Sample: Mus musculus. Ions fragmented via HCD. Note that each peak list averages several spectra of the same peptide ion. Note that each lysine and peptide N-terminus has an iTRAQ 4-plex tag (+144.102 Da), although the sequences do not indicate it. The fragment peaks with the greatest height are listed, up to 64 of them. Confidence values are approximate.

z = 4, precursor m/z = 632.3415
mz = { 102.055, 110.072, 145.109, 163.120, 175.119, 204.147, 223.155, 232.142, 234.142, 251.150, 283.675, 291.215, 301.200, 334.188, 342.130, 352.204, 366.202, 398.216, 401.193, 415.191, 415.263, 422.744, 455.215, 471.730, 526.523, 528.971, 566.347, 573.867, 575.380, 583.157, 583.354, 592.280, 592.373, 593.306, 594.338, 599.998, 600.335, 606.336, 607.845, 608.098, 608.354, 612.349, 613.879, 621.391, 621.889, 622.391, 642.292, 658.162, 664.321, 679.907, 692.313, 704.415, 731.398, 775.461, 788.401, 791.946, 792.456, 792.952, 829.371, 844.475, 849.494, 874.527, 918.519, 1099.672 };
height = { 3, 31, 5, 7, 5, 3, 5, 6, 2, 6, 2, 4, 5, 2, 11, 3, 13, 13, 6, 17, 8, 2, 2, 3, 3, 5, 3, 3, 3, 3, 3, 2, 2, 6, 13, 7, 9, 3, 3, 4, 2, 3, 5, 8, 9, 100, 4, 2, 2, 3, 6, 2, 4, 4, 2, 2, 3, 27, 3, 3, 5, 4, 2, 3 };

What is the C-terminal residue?
Arginine, written R.

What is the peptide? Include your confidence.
{"SPS[+79.9663]PVHLPEDPKVAEKQR": 0.95}

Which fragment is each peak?
- 102.055: immonium E
- 110.072: immonium H
- 145.109: intact tag
- 175.119: y1
- 204.147: a1
- 223.155: int HL-CO
- 232.142: b1
- 251.150: int HL
- 301.200: a2
- 334.188: int PVH
- 342.130: int PED
- 366.202: b6-H3PO4²⁺
- 398.216: b3-H3PO4
- 415.191: b6²⁺
- 415.263: y8³⁺
- 422.744: b7-H3PO4²⁺
- 455.215: int LPED
- 471.730: b7²⁺
- 528.971: y11³⁺
- 573.867: y7²⁺
- 575.380: y3
- 593.306: b10-H3PO4²⁺
- 594.338: b5-H3PO4
- 607.845: parent-H3PO4⁴⁺
- 608.098: parent-H3PO4⁴⁺ iso1
- 608.354: parent-H3PO4⁴⁺ iso2
- 612.349: y13³⁺
- 613.879: y8-NH3²⁺
- 622.391: y8²⁺
- 642.292: b10²⁺
- 664.321: a5
- 679.907: y9²⁺
- 692.313: b5
- 704.415: y4
- 731.398: b6-H3PO4
- 775.461: y5
- 792.952: y11²⁺
- 829.371: b6
- 844.475: b7-H3PO4
- 849.494: y12²⁺
- 874.527: y6

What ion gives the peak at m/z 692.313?
The peak at m/z 692.313 is the ion b5, which here means the first 5 residues (SPSPV), charge 1+.